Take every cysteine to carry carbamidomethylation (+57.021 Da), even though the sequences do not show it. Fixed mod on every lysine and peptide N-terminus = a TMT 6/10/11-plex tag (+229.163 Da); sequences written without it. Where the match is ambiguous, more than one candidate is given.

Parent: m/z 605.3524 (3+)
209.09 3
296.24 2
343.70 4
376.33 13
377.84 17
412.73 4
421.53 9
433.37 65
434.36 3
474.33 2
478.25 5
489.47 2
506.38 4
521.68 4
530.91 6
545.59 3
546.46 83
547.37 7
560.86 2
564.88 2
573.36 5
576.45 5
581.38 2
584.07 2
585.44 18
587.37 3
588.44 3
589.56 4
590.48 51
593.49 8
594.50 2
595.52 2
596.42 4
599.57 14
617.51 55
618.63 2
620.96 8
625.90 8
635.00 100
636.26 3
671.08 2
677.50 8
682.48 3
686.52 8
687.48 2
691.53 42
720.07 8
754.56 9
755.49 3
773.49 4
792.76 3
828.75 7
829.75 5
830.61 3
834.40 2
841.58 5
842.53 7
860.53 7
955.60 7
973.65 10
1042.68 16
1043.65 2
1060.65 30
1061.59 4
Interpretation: DEVISSLSHAIGK (99%)
Precursor mass error: +0.1 ppm
Bonds covered: 11 of 12
Neutral mass: 1813.035 Da
Order not fixed by the main ion series: D1-E2
Peak identities:
ion	m/z
b10^2+	635.00
y3	546.46
y2	433.37
y4	617.51
b9-H2O^2+	590.48
b11^2+	691.53
b8	1060.65
y5^2+	377.84
b8-H2O	1042.68
y1	376.33
b7	973.65
y6^2+	421.53
y5	754.56
b10-H2O^2+	625.90
b12^2+	720.07
b4	686.52
b6	860.53
b6-H2O	842.53
y3 isotope	547.37
b7-H2O	955.60
b8^2+	530.91
y6	841.58
b3	573.36
b5	773.49
b8 isotope	1061.59
y2 isotope	434.36
y4 isotope	618.63
y11^2+	671.08
b2	474.33
b8-H2O isotope	1043.65
b4 isotope	687.48

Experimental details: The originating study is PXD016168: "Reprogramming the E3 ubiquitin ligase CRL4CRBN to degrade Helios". Organism of origin: Homo sapiens. Sample conditions: run type: fraction series; strain: Jurkat; material: cells; health: T-cell acute lymphoblastic leukemia cell line; time: 4 hours; tmt channels: vehicle (DMSO) x3, ALV1 1 µM, ALV2 1 µM; fraction: 14. Protease for the digest: trypsin. Acquired on Orbitrap Fusion Lumos with CID. Expect fragment mass errors of up to 0.5 m/z.